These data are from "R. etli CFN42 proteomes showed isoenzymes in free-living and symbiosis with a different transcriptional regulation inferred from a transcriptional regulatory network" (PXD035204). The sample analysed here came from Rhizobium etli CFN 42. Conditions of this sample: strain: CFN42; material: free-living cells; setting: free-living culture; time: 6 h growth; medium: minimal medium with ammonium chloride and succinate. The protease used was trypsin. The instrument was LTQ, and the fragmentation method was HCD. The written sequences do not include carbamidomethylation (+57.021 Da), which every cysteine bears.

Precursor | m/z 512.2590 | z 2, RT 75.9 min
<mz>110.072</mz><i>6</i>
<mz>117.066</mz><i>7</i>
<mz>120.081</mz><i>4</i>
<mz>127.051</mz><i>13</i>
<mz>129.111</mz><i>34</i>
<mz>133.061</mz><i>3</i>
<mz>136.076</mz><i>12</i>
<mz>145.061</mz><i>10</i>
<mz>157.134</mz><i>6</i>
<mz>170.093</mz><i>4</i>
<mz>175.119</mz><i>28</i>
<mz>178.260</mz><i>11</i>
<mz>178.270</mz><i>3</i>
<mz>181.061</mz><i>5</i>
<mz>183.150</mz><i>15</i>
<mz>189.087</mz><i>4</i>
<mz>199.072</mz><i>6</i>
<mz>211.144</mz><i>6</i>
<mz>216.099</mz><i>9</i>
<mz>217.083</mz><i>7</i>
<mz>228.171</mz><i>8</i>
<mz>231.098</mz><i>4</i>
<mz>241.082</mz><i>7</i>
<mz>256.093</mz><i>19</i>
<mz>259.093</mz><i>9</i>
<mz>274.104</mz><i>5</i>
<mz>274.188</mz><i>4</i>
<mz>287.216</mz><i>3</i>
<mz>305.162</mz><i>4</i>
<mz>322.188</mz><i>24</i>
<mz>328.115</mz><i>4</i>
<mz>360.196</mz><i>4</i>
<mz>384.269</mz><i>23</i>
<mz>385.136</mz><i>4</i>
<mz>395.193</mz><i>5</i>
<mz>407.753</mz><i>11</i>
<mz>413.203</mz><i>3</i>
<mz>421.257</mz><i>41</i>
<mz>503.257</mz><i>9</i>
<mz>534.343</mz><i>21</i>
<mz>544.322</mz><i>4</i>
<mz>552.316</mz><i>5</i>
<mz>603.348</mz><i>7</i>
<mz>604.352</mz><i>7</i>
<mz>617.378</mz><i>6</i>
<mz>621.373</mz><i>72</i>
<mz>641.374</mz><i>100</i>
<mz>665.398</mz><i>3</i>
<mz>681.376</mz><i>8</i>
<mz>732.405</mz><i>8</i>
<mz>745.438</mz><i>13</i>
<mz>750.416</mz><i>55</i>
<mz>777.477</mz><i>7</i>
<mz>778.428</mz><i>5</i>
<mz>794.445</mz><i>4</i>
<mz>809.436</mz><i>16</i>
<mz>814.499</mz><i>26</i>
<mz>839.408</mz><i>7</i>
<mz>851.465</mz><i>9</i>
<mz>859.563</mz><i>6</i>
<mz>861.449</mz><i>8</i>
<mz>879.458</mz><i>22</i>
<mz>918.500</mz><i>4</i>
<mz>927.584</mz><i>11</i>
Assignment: GSEESIVFR
Confidence: high
Mods: none
Elemental formula: C44H70N12O16
Theoretical neutral mass: 1022.5033 Da
Mass error: +0.2 ppm
Matched intensity: 48%
Protein match: Mannonate dehydratase (uxuAb, Q2K1T3)
Residues: 344-352
Taxon: Rhizobium etli
Ions assigned: y1 = 175.12, y2 = 322.19, y3 = 421.26, y4 = 534.34, y5 = 621.37, y6 = 750.42, y7 = 879.46, b2 = 145.06, b3 = 274.10, y2-NH3 = 305.16, y5-NH3 = 604.35, y6-H2O = 732.41, y7-H2O = 861.45, b2-H2O = 127.05, b3-H2O = 256.09, b4-H2O = 385.14, a2 = 117.07, precursor-H2O++ = 503.26, int(SE-CO) = 189.09, int(SE-H2O) = 199.07, int(SE) = 217.08, int(EE-CO) = 231.10, int(EE-H2O) = 241.08, int(EE) = 259.09, Imm-F = 120.08